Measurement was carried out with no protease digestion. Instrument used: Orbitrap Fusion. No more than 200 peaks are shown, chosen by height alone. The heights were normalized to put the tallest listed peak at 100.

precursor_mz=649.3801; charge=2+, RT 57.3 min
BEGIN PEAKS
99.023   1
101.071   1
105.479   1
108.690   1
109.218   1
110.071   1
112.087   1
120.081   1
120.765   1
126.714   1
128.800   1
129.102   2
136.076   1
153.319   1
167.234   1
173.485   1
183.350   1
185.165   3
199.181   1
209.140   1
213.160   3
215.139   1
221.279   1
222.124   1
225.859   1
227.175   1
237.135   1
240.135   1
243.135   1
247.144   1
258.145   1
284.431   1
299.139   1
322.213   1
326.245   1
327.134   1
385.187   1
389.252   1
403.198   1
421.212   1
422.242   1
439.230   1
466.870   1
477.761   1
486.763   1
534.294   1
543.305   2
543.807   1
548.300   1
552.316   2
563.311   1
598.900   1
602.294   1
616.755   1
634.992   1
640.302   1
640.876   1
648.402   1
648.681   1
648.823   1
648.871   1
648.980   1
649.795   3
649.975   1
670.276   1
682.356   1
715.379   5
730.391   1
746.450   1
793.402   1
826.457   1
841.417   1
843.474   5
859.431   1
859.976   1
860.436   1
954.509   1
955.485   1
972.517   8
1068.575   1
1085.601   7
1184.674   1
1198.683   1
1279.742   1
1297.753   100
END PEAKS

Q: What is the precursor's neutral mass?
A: 1296.746 Da = 2 × (m/z − 1.00728).

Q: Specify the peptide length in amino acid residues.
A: It contains 10 residues.

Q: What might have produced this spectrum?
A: VIIEKYYTRL 99%

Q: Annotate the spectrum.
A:
- immonium R-NH3, 112.087
- immonium Y, 136.076
- a2, 185.165
- b2, 213.160
- b3, 326.245
- y3, 389.252
- int EKY-H2O, 403.198
- int EKY, 421.212
- y6++, 422.242
- y7-H2O++, 477.761
- y7++, 486.763
- int IEKY, 534.294
- y8++, 543.305
- y8++ iso1, 543.807
- y4, 552.316
- y5, 715.379
- b6, 746.450
- y6, 843.474
- y7-H2O, 954.509
- y7-NH3, 955.485
- y7, 972.517
- y8-NH3, 1068.575
- y8, 1085.601
- y9, 1198.683
- p, 1297.753